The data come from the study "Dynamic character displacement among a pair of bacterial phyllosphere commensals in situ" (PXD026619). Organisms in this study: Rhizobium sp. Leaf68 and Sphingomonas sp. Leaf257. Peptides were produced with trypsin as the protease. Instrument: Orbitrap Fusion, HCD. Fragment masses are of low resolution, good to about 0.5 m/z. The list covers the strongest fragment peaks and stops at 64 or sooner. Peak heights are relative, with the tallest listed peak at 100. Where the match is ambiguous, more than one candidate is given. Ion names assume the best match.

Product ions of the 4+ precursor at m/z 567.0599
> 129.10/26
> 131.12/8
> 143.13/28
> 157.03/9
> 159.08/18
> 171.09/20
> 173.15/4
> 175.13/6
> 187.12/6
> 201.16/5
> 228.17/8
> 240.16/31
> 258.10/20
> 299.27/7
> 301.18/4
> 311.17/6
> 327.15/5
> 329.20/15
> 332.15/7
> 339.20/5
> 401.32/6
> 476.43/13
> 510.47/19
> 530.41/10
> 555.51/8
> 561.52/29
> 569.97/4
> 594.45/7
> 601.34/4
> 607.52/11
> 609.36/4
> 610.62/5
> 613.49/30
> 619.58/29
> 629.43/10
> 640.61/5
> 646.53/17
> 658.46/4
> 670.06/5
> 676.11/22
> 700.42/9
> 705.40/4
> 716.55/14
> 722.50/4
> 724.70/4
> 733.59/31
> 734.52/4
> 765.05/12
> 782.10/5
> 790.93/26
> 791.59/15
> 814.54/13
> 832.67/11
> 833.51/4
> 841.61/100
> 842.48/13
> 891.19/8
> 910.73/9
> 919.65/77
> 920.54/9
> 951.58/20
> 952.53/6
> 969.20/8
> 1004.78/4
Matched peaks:
- 175.13: y1 +R
- 401.32: y3 +LL
- 201.16: y3^2
- 530.41: y4 +E
- 629.43: y5 +V
- 700.42: y6 +A
- 814.54: y7 +N
- 951.58: y8 +H
- 476.43: y8^2
- 619.58: y11^2 +TGK
- 676.11: y12^2 +L
- 733.59: y13^2 +D
- 790.93: y14^2 +D
- 841.61: y15^2 +T
- 561.52: y15^3
- 891.19: y16^2 +V
- 919.65: y17^2 +G
- 613.49: y17^3
- 969.20: y18^2 +V
- 646.53: y18^3
- 1004.78: y19^2 +A
- 159.08: b2 +AS
- 258.10: b3 +V
- 329.20: b4 +A
- 832.67: y15-H2O^2
- 910.73: y17-H2O^2
- 240.16: b3-H2O
- 311.17: b4-H2O
- 131.12: a2
- 301.18: a4
- 952.53: y8+i
Proposed peptide: ASVAVGVTDDLTGKHNAVELLR
Confidence: 99%
Alternative assignments: none
Theoretical neutral mass: 2264.2125 Da | Error: -0.9 ppm | Backbone bonds with an ion: 17 of 21 | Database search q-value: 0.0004 | Protein: Alanine--tRNA ligase (alaS, A0A7Y7UPD6) | Residues: 820-841 | Measured neutral mass: 2264.210 Da